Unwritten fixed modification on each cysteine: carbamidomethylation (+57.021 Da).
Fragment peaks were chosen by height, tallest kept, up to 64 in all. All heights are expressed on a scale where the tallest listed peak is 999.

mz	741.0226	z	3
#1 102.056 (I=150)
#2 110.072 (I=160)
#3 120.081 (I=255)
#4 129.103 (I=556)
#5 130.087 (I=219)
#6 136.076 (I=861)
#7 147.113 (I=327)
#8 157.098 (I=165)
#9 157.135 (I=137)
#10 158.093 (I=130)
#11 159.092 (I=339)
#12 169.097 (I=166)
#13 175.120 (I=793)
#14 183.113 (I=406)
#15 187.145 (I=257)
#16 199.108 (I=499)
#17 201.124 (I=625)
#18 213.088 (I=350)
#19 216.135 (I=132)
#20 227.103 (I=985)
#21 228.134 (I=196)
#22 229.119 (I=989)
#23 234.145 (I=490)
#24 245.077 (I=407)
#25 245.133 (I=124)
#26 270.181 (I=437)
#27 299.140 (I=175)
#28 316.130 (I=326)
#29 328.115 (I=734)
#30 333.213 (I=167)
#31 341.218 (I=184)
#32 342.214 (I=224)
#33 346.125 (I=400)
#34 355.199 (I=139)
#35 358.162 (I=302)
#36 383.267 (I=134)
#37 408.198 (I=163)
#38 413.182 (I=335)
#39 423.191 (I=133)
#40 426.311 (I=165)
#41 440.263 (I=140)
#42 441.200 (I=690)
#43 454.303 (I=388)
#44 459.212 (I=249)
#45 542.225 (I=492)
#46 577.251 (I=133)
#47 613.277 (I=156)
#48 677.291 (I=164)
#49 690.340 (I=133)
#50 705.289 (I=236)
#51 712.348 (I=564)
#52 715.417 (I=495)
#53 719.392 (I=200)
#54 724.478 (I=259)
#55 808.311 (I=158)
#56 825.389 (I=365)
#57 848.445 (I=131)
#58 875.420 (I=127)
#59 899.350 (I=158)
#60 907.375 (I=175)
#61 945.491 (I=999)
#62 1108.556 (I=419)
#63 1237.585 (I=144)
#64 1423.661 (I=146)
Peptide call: LDETIPEWEYPEKEEVSK
Conf.: very high, 99%
Calculated monoisotopic mass: 2220.0474 Da; Mass error: -0.6 ppm; Share of listed intensity explained: 65%; Bonds covered: 13 of 17; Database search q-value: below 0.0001; Taxon: Neurospora crassa; Neutral mass: 2220.046 Da
Fragment ions:
mz,ion
102.056,imm E
129.103,y1-H2O
130.087,y1-NH3
136.076,imm Y
147.113,y1
159.092,imm W
199.108,int PE-CO
201.124,a2
216.135,y2-H2O
227.103,int PE
229.119,b2
234.145,y2
245.077,int DE
316.130,int EW
328.115,int DET-H2O
333.213,y3
346.125,int DET
355.199,int PEK
358.162,b3
413.182,int PEW
441.200,b4-H2O
459.212,b4
542.225,int PEWE
705.289,int PEWEY
712.348,y11++
719.392,y6
825.389,y13++
848.445,y7
945.491,y8
1108.556,y9
1237.585,y10
1423.661,y11

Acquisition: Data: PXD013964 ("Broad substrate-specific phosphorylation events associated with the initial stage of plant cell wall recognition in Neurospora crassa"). The specimen is from Neurospora crassa. Sample details: strain: FGSC 2489; genotype: wild type; medium: Vogel's salts, pre-grown on 2% sucrose; treatment: cellobiose; dose: 0.5%; time: 2 minute. The enzyme used for digestion was trypsin. Which instrument? Q Exactive.